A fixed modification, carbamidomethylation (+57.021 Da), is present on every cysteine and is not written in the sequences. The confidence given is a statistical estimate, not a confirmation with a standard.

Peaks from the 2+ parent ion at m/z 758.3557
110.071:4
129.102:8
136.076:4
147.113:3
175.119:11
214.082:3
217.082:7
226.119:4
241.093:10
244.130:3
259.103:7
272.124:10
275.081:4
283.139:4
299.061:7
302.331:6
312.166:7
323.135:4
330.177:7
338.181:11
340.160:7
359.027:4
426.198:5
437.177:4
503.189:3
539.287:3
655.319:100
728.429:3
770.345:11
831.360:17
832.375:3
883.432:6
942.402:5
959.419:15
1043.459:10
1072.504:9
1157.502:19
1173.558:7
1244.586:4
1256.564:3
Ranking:
1. DGVATLQGGSYEYR [99%]
Mods: none; Elemental formula: C65H98N18O24; Precursor mass error: -2.2 ppm; Share of listed intensity explained: 29%; Bond coverage: 7 of 13; Protein match: phenylalanine--tRNA ligase (QR46_4552, A0A132NN94); Location: 61-74
Labelled peaks:
110.071:4 (none)
129.102:8 (none)
136.076:4 (imm Y)
147.113:3 (none)
175.119:11 (y(1))
214.082:3 (none)
217.082:7 (none)
226.119:4 (none)
241.093:10 (none)
244.130:3 (a(3))
259.103:7 (none)
272.124:10 (b(3))
275.081:4 (none)
283.139:4 (none)
299.061:7 (none)
302.331:6 (none)
312.166:7 (none)
323.135:4 (none)
330.177:7 (none)
338.181:11 (y(2))
340.160:7 (none)
359.027:4 (none)
426.198:5 (b(5)-H2O)
437.177:4 (none)
503.189:3 (none)
539.287:3 (b(6)-H2O)
655.319:100 (none)
728.429:3 (none)
770.345:11 (none)
831.360:17 (y(7))
832.375:3 (none)
883.432:6 (none)
942.402:5 (y(8)-NH3)
959.419:15 (y(8))
1043.459:10 (none)
1072.504:9 (y(9))
1157.502:19 (none)
1173.558:7 (y(10))
1244.586:4 (y(11))
1256.564:3 (none)
Probable second peptide in the scan: GGGSVNCLDPGYYR [z=2] - b(4) 259.103 | y(5) 655.319 | y(6) 770.345 | y(7) 883.432 | y(8) 1043.459 | y(9) 1157.502 | y(10) 1256.564

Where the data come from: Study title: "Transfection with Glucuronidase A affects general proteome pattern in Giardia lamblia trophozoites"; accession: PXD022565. The biological source of the sample is Giardia duodenalis assemblage B. Conditions of this sample: strain: WBC6; material: trophozoites; genotype: wild type (untransfected); medium: modified TYI-S-33. Enzymatic digestion was performed using trypsin. MS2 spectra: HCD, acquired on Q Exactive HF.